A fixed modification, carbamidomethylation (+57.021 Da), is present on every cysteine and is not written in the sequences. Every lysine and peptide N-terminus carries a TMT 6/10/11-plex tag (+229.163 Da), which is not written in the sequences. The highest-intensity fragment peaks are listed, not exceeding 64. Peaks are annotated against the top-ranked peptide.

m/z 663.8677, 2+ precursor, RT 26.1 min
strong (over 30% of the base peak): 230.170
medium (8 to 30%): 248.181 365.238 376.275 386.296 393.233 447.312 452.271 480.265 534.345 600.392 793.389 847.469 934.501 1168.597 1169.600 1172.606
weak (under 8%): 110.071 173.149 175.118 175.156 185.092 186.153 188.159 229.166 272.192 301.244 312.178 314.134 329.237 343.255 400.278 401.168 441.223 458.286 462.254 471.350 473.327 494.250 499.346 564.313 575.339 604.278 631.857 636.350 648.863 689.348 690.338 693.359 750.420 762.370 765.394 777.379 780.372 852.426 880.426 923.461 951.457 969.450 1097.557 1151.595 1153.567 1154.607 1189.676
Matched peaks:
m/z 376.275: y1 +K
m/z 447.312: y2 +A
m/z 534.345: y3 +S
m/z 750.420: y5 +SE
m/z 847.469: y6 +P
m/z 934.501: y7 +S
m/z 393.233: b1 +Y
m/z 480.265: b2 +S
m/z 793.389: b5 +PSE
m/z 880.426: b6 +S
m/z 951.457: b7 +A
m/z 462.254: b2-H2O
m/z 365.238: a1
m/z 452.271: a2
m/z 765.394: a5
m/z 852.426: a6
m/z 923.461: a7
m/z 314.134: internal-PSE
m/z 401.168: internal-SPSE
m/z 230.170: cleaved tag
Leading candidate: YSPSESAK (99%)
PTMs: only the fixed ones; Formula: C53[13C]8H97N11[15N]2O19; Calculated mass: 1325.7233 Da; Order not shown by the fragments: S4-E5

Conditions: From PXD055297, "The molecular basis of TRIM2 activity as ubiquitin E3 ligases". Species listed for the study: Homo sapiens and Mus musculus. The sample: method: TMT isobaric labelling, high pH reversed-phase fractionation, nanoLC-MS/MS DDA; fraction: fraction 10. The digestion used trypsin. Precursors were fragmented using HCD.